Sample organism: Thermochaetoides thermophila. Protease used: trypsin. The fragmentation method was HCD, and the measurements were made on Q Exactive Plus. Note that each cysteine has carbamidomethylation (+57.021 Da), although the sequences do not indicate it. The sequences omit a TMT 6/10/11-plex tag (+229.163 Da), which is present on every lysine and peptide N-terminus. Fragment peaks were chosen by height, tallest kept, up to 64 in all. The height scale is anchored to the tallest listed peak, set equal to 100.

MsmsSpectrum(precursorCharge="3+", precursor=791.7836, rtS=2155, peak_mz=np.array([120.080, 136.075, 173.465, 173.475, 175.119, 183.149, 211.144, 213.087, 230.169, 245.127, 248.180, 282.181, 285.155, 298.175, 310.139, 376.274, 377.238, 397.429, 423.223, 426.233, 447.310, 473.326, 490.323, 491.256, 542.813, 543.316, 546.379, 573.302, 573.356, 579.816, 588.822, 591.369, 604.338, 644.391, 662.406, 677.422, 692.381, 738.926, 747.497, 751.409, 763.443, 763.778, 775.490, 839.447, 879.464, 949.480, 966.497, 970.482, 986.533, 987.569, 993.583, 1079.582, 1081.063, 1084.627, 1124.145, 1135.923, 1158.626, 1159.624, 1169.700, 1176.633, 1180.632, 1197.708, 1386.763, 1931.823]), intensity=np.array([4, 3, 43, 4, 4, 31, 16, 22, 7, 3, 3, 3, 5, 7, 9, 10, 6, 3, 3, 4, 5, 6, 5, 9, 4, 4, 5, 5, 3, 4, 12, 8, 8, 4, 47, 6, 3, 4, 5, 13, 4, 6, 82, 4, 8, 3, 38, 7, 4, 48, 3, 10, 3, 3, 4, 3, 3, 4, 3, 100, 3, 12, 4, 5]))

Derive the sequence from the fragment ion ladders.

From precursor m/z 791.7836 and charge 3+, the neutral mass comes to 2372.329 Da.

From the C-terminus, the y series, with water plus one proton (19.018) as its origin:
y1 175.119: +156.101 = R
y? 491.256: +316.137 = a gap that could be C(+57.02) + R
y? 604.338: +113.082 = L/I
y? 751.409: +147.071 = F
y? 879.464: +128.055 = Q
y? 966.497: +87.033 = S
y? 1079.582: +113.085 = L/I
y? 1176.633: +97.051 = P
y? 1386.763: +210.130 = a gap that could be L/I + P
The gap from the last y ion to the whole peptide (MH+) is 986.57, which corresponds to a gap of unknown composition

Take a proton (1.007) as the start and read the b series from the N-terminus:
b1 377.238: +376.231 = F with the terminal +229.16
b2 490.323: +113.085 = L/I
b3 591.369: +101.046 = T
b4 662.406: +71.037 = A
b5 775.490: +113.084 = L/I
b7 987.569: +212.079 = a gap that could be D + P
b8 1084.627: +97.058 = P
b9 1197.708: +113.081 = L/I

These singly charged ions give only part of the sequence: FLTAL<gap 212.079>PLPLSQFL<gap 316.137>R. L stands for leucine or isoleucine, which have the same mass.

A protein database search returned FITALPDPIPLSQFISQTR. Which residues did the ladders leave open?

PD weighs 212.080, for the gap of 212.079.
SQT weighs 316.138, for the gap of 316.137.
Whole peptide: calculated 2372.331 Da, measured 2372.329.

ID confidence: confident
Matched peaks: 120.080 is immonium F; 175.119 is y(1); 183.149 is int. LP-CO; 211.144 is int. LP; 213.087 is int. PD; 230.169 is tag ion; 282.181 is int. ALP; 298.175 is int. PLS; 310.139 is int. PDP; 377.238 is b(1); 423.223 is int. LPDP; 426.233 is int. PLSQ; 490.323 is b(2); 491.256 is y(4); 573.302 is int. PLSQF; 573.356 is b(3)-H2O; 579.816 is y(10)-H2O++; 588.822 is y(10)++; 591.369 is b(3); 604.338 is y(5); 644.391 is b(4)-H2O; 662.406 is b(4); 747.497 is a(5); 751.409 is y(6); 775.490 is b(5); 879.464 is y(7); 949.480 is y(8)-NH3; 966.497 is y(8); 987.569 is b(7); 1079.582 is y(9); 1084.627 is b(8); 1158.626 is y(10)-H2O; 1159.624 is y(10)-H2O 13C; 1176.633 is y(10); 1197.708 is b(9); 1386.763 is y(12)